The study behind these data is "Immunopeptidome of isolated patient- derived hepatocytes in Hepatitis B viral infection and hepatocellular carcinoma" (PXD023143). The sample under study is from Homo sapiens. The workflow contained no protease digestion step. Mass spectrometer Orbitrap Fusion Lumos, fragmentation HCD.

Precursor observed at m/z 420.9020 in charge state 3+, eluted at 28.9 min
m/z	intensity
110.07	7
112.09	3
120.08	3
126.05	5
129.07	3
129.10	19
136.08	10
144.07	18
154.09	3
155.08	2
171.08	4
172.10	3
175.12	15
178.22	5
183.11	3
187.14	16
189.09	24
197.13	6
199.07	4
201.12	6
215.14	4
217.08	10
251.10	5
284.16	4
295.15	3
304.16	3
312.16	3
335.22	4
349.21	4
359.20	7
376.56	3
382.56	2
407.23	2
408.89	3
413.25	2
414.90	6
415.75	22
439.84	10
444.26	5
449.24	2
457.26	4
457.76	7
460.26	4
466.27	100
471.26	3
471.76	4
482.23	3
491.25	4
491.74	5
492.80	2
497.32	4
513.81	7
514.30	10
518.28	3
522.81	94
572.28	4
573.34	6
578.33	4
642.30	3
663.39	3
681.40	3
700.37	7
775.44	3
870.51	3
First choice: DTLTLKERER (99%)
Modified residues: none
Molecular formula: C52H93N17O19
Mass error: +0.6 ppm
Explained intensity: 67%
Backbone bonds with an ion: 9 of 9
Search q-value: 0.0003
Organism: Homo sapiens
Precursor neutral mass: 1259.684 Da
Marked peaks:
110.07	7	unknown
112.09	3	immonium R-NH3
120.08	3	unknown
126.05	5	unknown
129.07	3	unknown
129.10	19	unknown
136.08	10	unknown
144.07	18	unknown
154.09	3	unknown
155.08	2	unknown
171.08	4	unknown
172.10	3	unknown
175.12	15	y1+
178.22	5	unknown
183.11	3	unknown
187.14	16	internal TL-CO
189.09	24	a2+
197.13	6	internal TL-H2O
199.07	4	b2-H2O+
201.12	6	unknown
215.14	4	internal TL
217.08	10	b2+
251.10	5	unknown
284.16	4	unknown
295.15	3	y4++
304.16	3	y2+
312.16	3	b3-H2O+
335.22	4	unknown
349.21	4	unknown
359.20	7	y5++
376.56	3	unknown
382.56	2	y9+++
407.23	2	y6-NH3++
408.89	3	unknown
413.25	2	unknown
414.90	6	p-H2O+++
415.75	22	y6++
439.84	10	unknown
444.26	5	unknown
449.24	2	unknown
457.26	4	y7-H2O++
457.76	7	y7-NH3++
460.26	4	y3+
466.27	100	y7++
471.26	3	unknown
471.76	4	unknown
482.23	3	unknown
491.25	4	unknown
491.74	5	unknown
492.80	2	unknown
497.32	4	unknown
513.81	7	y8-H2O++
514.30	10	y8-NH3++
518.28	3	unknown
522.81	94	y8++
572.28	4	y4-NH3+
573.34	6	y9++
578.33	4	unknown
642.30	3	unknown
663.39	3	unknown
681.40	3	unknown
700.37	7	y5-NH3+
775.44	3	unknown
870.51	3	unknown